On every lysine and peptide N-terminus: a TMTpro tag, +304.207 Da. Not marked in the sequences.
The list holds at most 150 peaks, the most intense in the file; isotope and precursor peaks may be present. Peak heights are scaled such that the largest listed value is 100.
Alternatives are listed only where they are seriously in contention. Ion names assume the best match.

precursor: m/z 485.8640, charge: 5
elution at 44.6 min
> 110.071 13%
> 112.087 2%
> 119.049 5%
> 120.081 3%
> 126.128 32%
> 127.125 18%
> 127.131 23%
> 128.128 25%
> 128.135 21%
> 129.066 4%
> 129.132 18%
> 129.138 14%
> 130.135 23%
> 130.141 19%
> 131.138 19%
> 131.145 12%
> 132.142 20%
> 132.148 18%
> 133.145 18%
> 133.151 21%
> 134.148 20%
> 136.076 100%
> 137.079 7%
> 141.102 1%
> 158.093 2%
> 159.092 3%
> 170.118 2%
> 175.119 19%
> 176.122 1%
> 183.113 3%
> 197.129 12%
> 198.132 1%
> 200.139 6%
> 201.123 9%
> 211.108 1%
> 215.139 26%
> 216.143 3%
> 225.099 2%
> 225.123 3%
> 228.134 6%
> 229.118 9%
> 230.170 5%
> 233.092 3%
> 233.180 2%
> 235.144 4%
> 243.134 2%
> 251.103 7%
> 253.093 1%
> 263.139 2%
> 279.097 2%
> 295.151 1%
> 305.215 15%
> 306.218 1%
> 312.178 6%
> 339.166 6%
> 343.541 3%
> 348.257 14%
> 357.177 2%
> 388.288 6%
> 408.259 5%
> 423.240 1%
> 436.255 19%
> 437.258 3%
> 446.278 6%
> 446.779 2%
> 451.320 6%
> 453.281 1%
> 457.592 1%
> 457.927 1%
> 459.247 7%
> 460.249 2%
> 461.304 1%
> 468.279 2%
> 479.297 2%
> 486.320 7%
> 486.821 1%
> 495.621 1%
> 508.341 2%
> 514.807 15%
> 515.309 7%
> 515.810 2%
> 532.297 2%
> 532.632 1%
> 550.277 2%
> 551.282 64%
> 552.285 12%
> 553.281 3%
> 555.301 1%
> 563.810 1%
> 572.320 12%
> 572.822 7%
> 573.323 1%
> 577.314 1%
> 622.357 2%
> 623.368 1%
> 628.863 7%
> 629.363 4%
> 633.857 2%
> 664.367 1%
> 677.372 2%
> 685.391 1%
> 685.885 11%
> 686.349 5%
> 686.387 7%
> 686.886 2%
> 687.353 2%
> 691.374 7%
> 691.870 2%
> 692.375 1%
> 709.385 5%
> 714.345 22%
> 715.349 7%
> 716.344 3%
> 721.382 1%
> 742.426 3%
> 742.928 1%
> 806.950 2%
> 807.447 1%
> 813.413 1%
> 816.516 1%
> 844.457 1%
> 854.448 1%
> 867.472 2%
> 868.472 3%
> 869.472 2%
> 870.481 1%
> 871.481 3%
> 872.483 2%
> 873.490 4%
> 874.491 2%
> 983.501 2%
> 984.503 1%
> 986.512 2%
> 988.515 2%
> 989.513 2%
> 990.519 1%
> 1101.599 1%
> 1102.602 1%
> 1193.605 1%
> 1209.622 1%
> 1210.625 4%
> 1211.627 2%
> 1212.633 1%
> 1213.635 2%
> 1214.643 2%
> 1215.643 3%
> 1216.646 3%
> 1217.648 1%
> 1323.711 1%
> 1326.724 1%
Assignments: 136.076 = Y immonium | 551.282 = b(2) | 126.128 = tag reporter | 215.139 = int. EI-28 | 128.128 = tag reporter | 127.131 = tag reporter | 130.135 = tag reporter | 714.345 = b(3) | 133.151 = tag reporter | 128.135 = tag reporter | 134.148 = tag reporter | 132.142 = tag reporter | 175.119 = y(1) | 130.141 = tag reporter | 436.255 = b(1) | 131.138 = tag reporter | 133.145 = tag reporter | 132.148 = tag reporter | 129.132 = tag reporter | 127.125 = tag reporter | 514.807 = y(5)^2 | 305.215 = tag ion | 129.138 = tag reporter | 110.071 = H immonium | 552.285 = b(2)+i | 131.145 = tag reporter | 572.320 = y(6)^2 | 685.885 = y(8)^2 | 201.123 = int. VE-28 | 229.118 = int. VE | 137.079 = Y immonium+i | 515.309 = y(5)^2+i | 572.822 = y(6)^2+i | 459.247 = y(3) | 686.387 = y(8)^2+i | 715.349 = b(3)+i | 628.863 = y(7)^2 | 251.103 = int. DY-28 | 200.139 = int. IN-28 | 339.166 = int. EIN-18 | 228.134 = int. IN | 312.178 = y(2) | 446.278 = y(4)^2 | 686.349 = a(3) | 408.259 = a(1) | 629.363 = y(7)^2+i | 235.144 = int. YV-28 | 225.123 = int. EI-18 | 120.081 = F immonium | 343.541 = y(5)^3 | 216.143 = int. EI-28+i | 437.258 = b(1)+i | 742.426 = y(9)^2 | 243.134 = int. EI | 686.886 = y(8)^2+2i | 357.177 = int. EIN | 446.779 = y(4)^2+i | 677.372 = y(8)-17^2 | 460.249 = y(3)+i | 515.810 = y(5)^2+2i | 806.950 = y(10)^2 | 225.099 = int. DH-28 | 158.093 = y(1)-17 | 687.353 = a(3)+i | 112.087 = R-17 immonium | 263.139 = int. YV | 279.097 = int. DY | 742.928 = y(9)^2+i | 457.592 = y(8)^3 | 457.927 = y(8)^3+i | 573.323 = y(6)^2+2i | 563.810 = y(6)-17^2 | 176.122 = y(1)+i | 211.108 = int. VE-18 | 253.093 = int. DH | 807.447 = y(10)^2+i | 813.413 = b(4) | 685.391 = int. DHK | 306.218 = tag ion+i | 295.151 = y(2)-17
Sequence: MDYVEINIDHKFHR
Posterior probability: 99%
Calculated mass: 2424.2869 Da | Matched intensity: 82% | Species: Homo sapiens | Observed mass: 2424.284 Da | Order not shown by the fragments: none

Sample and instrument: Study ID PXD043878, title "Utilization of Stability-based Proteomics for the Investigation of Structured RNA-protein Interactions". Sample origin: Homo sapiens. Conditions of this sample: strain: LNCaP; material: nuclear lysate. Proteolysis: trypsin. Fragmentation was carried out by HCD, with Orbitrap Exploris 480 as the instrument.